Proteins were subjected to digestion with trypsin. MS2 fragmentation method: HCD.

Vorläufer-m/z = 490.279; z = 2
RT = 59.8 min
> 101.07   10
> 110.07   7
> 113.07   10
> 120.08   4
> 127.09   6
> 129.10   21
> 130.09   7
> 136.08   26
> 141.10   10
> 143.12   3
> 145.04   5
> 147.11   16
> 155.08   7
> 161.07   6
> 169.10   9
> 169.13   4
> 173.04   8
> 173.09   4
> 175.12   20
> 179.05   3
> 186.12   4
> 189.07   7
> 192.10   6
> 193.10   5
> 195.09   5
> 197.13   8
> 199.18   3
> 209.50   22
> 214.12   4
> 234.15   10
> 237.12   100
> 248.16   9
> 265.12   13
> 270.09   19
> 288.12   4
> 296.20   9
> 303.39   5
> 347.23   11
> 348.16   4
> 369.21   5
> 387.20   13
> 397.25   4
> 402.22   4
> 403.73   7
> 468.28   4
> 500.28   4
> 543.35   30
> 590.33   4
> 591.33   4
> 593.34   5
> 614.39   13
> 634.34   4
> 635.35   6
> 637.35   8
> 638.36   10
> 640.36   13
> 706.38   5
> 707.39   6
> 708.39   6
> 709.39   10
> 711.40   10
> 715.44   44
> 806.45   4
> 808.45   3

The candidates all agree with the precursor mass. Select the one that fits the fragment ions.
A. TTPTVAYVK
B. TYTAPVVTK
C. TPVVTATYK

It's B: TYTAPVVTK.

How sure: 0.99
Ions assigned: 129.10: y1-H2O | 130.09: y1-NH3 | 136.08: immonium Y | 141.10: int(AP-CO) | 147.11: y1 | 155.08: int(TA-H2O) | 169.10: int(AP) | 169.13: int(PV-CO) | 173.09: int(TA) | 197.13: int(PV) | 237.12: a2 | 248.16: y2 | 265.12: b2 | 296.20: int(PVV) | 347.23: y3 | 348.16: b3-H2O | 369.21: int(TAPV) | 397.25: int(PVVT) | 543.35: y5 | 614.39: y6 | 715.44: y7